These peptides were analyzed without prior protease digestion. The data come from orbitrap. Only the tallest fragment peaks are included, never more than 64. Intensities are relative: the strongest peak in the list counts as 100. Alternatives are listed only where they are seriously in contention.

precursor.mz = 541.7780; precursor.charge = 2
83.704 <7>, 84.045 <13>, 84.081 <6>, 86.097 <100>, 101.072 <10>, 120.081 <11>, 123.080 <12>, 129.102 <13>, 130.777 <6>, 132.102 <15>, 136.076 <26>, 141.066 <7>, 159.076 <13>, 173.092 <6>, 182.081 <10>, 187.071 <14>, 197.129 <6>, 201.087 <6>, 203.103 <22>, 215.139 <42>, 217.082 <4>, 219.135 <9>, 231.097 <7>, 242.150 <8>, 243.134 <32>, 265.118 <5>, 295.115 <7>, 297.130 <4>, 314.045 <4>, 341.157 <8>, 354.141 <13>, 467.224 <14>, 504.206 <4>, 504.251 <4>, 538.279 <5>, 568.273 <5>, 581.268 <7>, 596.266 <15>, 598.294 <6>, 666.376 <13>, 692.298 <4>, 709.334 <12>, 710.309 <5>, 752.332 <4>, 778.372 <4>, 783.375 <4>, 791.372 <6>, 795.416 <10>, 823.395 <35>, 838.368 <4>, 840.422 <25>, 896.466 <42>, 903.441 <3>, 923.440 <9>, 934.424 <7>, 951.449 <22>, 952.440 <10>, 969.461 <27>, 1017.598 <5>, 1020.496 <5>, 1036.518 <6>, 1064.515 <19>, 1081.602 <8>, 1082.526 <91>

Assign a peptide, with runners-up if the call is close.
{"LETDHINQI": "fairly confident"}

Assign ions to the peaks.
E-H2O immonium: 84.045
L/I immonium: 86.097
Q immonium: 101.072
y(1): 132.102
a(2): 215.139
y(2)-H2O: 242.150
b(2): 243.134
int TDH: 354.141
b(8)-H2O++: 467.224
a(5): 568.273
b(5): 596.266
b(7): 823.395
y(7): 840.422
b(8)-NH3: 934.424
b(8): 951.449
y(8)-NH3: 952.440
y(8): 969.461

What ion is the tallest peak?
m/z 86.097: L/I immonium, the immonium ion of leucine or isoleucine.

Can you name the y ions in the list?
y1, y7 and y8.

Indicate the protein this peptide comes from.
Mediator of RNA polymerase II transcription subunit 23 (MED23, Q9ULK4), residues 798 to 806.

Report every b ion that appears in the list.
b2, b5, b7 and b8.